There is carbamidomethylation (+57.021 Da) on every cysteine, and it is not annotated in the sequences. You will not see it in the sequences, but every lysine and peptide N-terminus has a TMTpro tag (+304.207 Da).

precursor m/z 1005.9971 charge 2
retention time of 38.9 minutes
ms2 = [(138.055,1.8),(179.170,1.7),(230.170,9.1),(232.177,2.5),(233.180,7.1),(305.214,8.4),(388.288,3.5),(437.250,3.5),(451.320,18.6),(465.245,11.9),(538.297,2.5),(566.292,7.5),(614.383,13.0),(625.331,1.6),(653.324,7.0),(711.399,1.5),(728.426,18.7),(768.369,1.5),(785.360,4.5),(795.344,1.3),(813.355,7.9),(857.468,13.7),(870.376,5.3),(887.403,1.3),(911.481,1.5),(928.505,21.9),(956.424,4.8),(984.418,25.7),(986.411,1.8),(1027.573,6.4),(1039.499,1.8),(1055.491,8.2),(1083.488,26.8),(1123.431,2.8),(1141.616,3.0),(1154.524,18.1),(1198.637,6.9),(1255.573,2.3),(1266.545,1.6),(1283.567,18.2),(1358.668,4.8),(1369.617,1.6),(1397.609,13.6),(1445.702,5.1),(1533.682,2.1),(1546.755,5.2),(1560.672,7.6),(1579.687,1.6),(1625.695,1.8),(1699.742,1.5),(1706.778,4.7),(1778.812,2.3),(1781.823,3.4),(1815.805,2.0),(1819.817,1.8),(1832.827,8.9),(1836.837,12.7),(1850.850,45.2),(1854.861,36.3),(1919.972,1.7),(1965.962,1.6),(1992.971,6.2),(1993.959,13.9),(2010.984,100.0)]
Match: CTSCGNVAENYK
ID confidence: 0.99
Mods: only the fixed ones
Precursor mass error: +0.0 ppm
Bond coverage: 11 of 11
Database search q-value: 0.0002
Source protein: NAD-dependent protein deacylase sirtuin-5, mitochondrial (Sirt5, Q68FX9)
Protein positions: 166-177
Taxon: Rattus norvegicus
Order not shown by the fragments: none
Peak identities:
intact tag: 305.214
a1: 437.250
y1: 451.320
b1: 465.245
a2: 538.297
b2: 566.292
y2: 614.383
a3: 625.331
b3: 653.324
y3-NH3: 711.399
y3: 728.426
a4: 785.360
b4-H2O: 795.344
b4: 813.355
y4: 857.468
b5: 870.376
y5-NH3: 911.481
y5: 928.505
a6: 956.424
b6: 984.418
y6: 1027.573
a7: 1055.491
b7: 1083.488
y7: 1141.616
b8: 1154.524
y8: 1198.637
a9: 1255.573
b9-NH3: 1266.545
b9: 1283.567
y9: 1358.668
a10: 1369.617
b10: 1397.609
y10: 1445.702
y11: 1546.755
b11: 1560.672
precursor: 2010.984

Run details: Sample origin: Rattus norvegicus. The sample: material: hippocampus; time: aged (70 weeks old at start); tmt mix: ethanol gavage and water gavage rats; fraction: 23. The enzyme used for digestion was trypsin. Spectra from Q Exactive HF.